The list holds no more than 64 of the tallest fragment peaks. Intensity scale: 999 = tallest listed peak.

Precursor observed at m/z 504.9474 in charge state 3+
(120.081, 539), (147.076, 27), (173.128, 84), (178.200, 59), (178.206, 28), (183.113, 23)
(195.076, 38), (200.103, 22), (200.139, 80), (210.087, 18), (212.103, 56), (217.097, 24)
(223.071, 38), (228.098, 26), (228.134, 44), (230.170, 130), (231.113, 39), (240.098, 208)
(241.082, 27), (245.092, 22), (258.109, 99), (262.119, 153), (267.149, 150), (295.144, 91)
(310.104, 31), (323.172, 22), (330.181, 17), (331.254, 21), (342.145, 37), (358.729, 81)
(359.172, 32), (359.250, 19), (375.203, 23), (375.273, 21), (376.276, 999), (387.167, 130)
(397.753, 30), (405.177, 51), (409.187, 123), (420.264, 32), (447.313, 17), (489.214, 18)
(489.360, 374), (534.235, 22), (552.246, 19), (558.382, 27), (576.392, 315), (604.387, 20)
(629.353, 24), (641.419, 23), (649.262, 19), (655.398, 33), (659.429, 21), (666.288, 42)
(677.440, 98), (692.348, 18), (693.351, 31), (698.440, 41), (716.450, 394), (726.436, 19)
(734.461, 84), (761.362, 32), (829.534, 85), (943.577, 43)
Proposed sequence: EQFFNLGTSIK(+229.16) 99%
Modifications: a TMT 6/10/11-plex tag on K11; Chemical formula: C67[13C]4H110N15[15N]O20; Calculated monoisotopic mass: 1511.8187 Da; Matched intensity: 82%; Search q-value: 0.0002; Organism: Mus musculus; Precursor neutral mass: 1511.820 Da; Residues the ladder does not order: E1-Q2
Fragment assignments: 376.276 [y1 +K(+229.16)], 489.360 [y2 +I], 576.392 [y3 +S], 677.440 [y4 +T], 734.461 [y5 +G], 258.109 [b2 +EQ], 405.177 [b3 +F], 552.246 [b4 +F], 666.288 [b5 +N], 359.250 [y1-NH3], 558.382 [y3-H2O], 659.429 [y4-H2O], 716.450 [y5-H2O], 358.729 [y5-H2O^2+], 829.534 [y6-H2O], 943.577 [y7-H2O], 240.098 [b2-H2O], 241.082 [b2-NH3], 387.167 [b3-H2O], 534.235 [b4-H2O], 649.262 [b5-NH3], 761.362 [b6-H2O], 200.139 [NL-CO internal], 228.134 [NL internal], 262.119 [FN internal], 267.149 [FF-CO internal], 295.144 [FF internal], 375.203 [FNL internal], 409.187 [FFN internal], 120.081 [imm. F], 230.170 [whole tag]

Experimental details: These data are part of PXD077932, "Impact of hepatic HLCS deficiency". The sample under study is from Mus musculus. Recorded for this sample: run type: fraction series; material: liver; genotype: Hlcs floxed; time: 24 h fasted; tmt mix: eGFP-injected control and iCre-injected Hlcs liver knockout; fraction: 3. Enzyme used for proteolysis: trypsin. Peptides were fragmented with HCD and the spectra were recorded on Orbitrap Fusion Lumos.